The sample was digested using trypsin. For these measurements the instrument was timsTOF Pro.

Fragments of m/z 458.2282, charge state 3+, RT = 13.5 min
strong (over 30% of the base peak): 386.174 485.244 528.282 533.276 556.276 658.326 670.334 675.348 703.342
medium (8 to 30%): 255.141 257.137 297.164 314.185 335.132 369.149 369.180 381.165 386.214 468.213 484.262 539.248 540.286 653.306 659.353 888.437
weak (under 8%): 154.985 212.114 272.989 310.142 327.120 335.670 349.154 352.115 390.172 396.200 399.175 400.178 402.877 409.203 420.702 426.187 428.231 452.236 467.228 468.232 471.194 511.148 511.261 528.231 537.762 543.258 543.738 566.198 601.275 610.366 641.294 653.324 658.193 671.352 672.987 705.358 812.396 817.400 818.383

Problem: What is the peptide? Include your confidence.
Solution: RNDVAFHFNPR
Est. probability: 0.99
Also possible: nothing close

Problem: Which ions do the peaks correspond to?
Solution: 255.141 y2-NH3; 335.670 y5++; 369.149 b3-NH3; 369.180 y3-NH3; 386.174 b3; 386.214 y3; 399.175 internal HFN; 400.178 internal NDVA; 409.203 y6++; 420.702 b7++; 467.228 b4-H2O; 468.213 b4-NH3; 485.244 b4; 528.282 a5; 533.276 y4; 539.248 b5-NH3; 543.258 y9-NH3++; 556.276 b5; 653.306 y5-NH3; 670.334 y5; 675.348 a6; 703.342 b6; 817.400 y6; 888.437 y7

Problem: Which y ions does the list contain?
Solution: y3, y4, y5, y6 and y7.